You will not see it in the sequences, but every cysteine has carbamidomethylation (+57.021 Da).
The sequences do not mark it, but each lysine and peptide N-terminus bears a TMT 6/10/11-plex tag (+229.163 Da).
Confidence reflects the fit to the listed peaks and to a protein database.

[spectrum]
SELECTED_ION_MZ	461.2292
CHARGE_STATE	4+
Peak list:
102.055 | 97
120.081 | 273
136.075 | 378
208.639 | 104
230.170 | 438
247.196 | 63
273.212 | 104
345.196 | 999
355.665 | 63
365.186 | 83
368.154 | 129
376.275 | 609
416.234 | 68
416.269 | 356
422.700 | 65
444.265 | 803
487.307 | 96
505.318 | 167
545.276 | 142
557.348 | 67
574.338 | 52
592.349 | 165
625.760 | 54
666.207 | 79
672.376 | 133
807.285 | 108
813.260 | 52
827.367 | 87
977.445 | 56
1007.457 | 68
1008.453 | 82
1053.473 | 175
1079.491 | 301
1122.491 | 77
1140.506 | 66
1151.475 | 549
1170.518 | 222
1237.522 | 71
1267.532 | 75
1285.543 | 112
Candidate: DVIDYYDVSEK with a calcium ion in place of two protons (+37.947 Da); the site is not settled [very likely, 90%]
Organism: Nematostella vectensis
Measured neutral mass: 1840.888 Da
Peak assignments:
* 102.055 = E immonium
* 136.075 = Y immonium
* 230.170 = whole tag
* 345.196 = b1
* 376.275 = y1
* 416.269 = a2
* 422.700 = y5^2
* 444.265 = b2
* 487.307 = y2-H2O
* 505.318 = y2
* 557.348 = b3
* 574.338 = y3-H2O
* 592.349 = y3
* 672.376 = b4
* 827.367 = y5-NH3
* 1007.457 = y6
* 1008.453 = y6 M+1
* 1151.475 = b7
* 1170.518 = y7
* 1267.532 = y8-H2O
* 1285.543 = y8

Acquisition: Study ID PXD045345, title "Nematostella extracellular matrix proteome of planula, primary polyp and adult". The biological source of the sample is Nematostella vectensis. Sample conditions: material: decellularized mesoglea (extracellular matrix). The protease used was trypsin. The experiment used Q Exactive as its mass spectrometer.